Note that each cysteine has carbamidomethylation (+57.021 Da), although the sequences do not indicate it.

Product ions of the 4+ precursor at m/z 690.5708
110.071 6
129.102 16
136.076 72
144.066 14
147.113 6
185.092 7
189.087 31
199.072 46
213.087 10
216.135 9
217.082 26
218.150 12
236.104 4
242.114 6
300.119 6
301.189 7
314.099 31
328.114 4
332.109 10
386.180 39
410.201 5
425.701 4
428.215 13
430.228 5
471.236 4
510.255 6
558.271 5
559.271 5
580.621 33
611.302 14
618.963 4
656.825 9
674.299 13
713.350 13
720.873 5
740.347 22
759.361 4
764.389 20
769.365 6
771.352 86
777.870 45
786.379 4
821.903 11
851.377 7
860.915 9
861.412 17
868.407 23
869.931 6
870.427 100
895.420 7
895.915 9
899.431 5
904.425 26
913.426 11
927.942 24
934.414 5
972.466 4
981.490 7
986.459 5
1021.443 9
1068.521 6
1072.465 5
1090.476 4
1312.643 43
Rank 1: GLYHSVEWRPAEEPSSYPDEEGPK
Confidence in the match: almost certain, 99%
Modifications: none
Theoretical neutral mass: 2758.2511 Da
Explained intensity: 41%
Protein's organism: Mus musculus
Precursor neutral mass: 2758.254 Da
Residues whose order the peaks leave open: G1-H4, V6-E7, R9-E12, P14-S15, G22-P23
Interpreted peaks:
  110.071 Imm-H
  129.102 y1-H2O
  136.076 Imm-Y
  147.113 y1
  301.189 y3
  386.180 y7++
  430.228 y4
  471.236 b4
  558.271 b5
  559.271 y5
  674.299 y6
  713.350 b12++
  769.365 b13-NH3++
  771.352 y7
  777.870 b13++
  786.379 b7
  860.915 b15-H2O++
  861.412 b15-H2O++ 13C
  904.425 b16-H2O++
  913.426 b16++
  934.414 y8
  972.466 b8
  986.459 b17-NH3++
  1021.443 y9
  1090.476 y10-H2O
Likely co-fragmented peptide: DTDPDSKPFSLQETYEAK (3+, m/z 690.99): b2 217.082, y2 218.150, b3 332.109, y4 510.255, y5 611.302, y6 740.347, y7 868.407, y8 981.490, y9 1068.521, y11 1312.643

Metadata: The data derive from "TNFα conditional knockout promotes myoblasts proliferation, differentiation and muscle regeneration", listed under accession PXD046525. Source species: Mus musculus. The sample: material: primary myoblasts; genotype: floxed control (Tnf flox); time: 2 days differentiation; extract: cytoplasmic protein fraction. Proteins were digested with trypsin. Data were collected with HCD fragmentation on Orbitrap Exploris 480.